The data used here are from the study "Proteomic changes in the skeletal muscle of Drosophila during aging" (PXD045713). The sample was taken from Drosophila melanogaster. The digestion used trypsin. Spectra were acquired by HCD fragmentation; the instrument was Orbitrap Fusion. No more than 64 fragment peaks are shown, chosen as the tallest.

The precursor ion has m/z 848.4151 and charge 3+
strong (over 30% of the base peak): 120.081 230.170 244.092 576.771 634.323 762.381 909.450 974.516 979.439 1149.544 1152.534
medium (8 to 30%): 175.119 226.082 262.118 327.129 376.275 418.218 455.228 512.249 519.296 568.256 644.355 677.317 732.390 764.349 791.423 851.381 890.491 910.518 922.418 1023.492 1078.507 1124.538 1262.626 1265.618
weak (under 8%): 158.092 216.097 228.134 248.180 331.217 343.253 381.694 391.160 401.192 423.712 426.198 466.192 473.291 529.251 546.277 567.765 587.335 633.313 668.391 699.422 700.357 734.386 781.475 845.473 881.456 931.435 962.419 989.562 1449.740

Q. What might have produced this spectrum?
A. {"(+229.16)-TSTDQFNELLAVGASSM(+15.99)QGWR": "98%"}

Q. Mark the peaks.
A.
120.081 → imm(F)
158.092 → y1-NH3
175.119 → y1
216.097 → internal GAS
228.134 → internal AVG
230.170 → intact tag
331.217 → b1
391.160 → internal DQF
401.192 → y3-NH3
418.218 → y3
519.296 → b3
529.251 → y4-NH3
546.277 → y4
634.323 → b4
734.386 → a5
762.381 → b5
881.456 → a6
909.450 → b6
931.435 → y9-CH4SO
1023.492 → b7
1124.538 → a8
1152.534 → b8
1265.618 → b9
1449.740 → b11